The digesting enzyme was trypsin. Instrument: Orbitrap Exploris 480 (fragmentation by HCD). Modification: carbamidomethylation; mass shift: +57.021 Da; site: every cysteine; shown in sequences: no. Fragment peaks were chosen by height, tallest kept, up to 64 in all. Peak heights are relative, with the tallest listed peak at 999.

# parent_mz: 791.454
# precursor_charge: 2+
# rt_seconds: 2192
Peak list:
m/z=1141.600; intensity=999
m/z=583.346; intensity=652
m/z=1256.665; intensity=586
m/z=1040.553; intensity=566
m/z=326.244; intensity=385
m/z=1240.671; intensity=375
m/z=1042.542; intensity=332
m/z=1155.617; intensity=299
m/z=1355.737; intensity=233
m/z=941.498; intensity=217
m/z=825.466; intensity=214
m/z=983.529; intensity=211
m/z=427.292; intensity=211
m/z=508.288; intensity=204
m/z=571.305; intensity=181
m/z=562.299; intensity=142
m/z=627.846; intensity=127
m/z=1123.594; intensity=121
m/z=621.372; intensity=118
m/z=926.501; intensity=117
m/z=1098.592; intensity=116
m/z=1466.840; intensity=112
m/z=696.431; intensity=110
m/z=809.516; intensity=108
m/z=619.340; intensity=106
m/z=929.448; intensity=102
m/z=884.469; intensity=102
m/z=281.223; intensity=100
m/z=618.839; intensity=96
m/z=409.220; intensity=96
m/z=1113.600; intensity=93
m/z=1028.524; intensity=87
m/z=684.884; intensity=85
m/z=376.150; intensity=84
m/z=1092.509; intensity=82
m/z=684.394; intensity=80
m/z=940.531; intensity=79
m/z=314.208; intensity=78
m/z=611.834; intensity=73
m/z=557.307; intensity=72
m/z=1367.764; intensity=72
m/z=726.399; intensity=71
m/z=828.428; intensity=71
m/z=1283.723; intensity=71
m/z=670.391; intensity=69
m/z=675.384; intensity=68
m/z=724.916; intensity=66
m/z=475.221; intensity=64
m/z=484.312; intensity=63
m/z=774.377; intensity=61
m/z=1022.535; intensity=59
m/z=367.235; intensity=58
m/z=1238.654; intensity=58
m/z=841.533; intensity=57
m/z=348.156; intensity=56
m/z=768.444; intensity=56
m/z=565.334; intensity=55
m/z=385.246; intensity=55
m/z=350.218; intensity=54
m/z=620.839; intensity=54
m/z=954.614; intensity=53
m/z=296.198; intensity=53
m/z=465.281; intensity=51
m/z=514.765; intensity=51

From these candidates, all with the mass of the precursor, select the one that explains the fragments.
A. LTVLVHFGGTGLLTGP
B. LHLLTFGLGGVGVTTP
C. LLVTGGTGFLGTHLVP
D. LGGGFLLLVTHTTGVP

LLVTGGTGFLGTHLVP, option C. Match counts for b and y ions: 6 for A, 2 for B, 13 for C and 3 for D.

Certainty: confident, 99%
Annotation: {"internal LVT-H2O": 296.198, "internal LVT": 314.208, "b3": 326.244, "internal HLV": 350.218, "internal LGTH": 409.220, "b4": 427.292, "y4": 465.281, "b5": 484.312, "b13-H2O++": 618.839, "b13-H2O++ 13C": 619.340, "b13++": 627.846, "b14-H2O++": 675.384, "b14++": 684.394, "b15-H2O++": 724.916, "y9": 940.531, "y11": 1098.592, "y12": 1155.617, "y13-H2O": 1238.654, "y13": 1256.665, "y14": 1355.737, "b14": 1367.764, "b15": 1466.840}